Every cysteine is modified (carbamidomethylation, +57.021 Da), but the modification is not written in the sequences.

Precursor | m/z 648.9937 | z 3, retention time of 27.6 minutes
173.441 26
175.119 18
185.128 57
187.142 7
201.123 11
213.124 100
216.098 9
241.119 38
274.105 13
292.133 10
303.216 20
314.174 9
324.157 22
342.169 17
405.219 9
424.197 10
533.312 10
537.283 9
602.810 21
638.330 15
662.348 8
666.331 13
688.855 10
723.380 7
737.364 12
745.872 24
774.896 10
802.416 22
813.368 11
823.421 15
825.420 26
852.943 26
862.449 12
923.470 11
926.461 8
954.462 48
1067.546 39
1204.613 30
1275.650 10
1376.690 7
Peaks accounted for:
m/z 175.119: y1 +R
m/z 923.470: y8
m/z 774.896: y13^2+
m/z 823.421: y14^2+ +P
m/z 201.123: a2
Interpretation: EVAPAWRPN[Deamidated]GSVDVQYR (confidence 25%)

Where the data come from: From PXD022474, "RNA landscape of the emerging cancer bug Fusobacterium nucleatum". This sample is of Fusobacterium nucleatum subsp. nucleatum ATCC 23726 origin. Sample conditions: strain: ATCC 23726. Proteins were proteolysed with trypsin. Fragmentation by HCD; spectra measured on Orbitrap Fusion.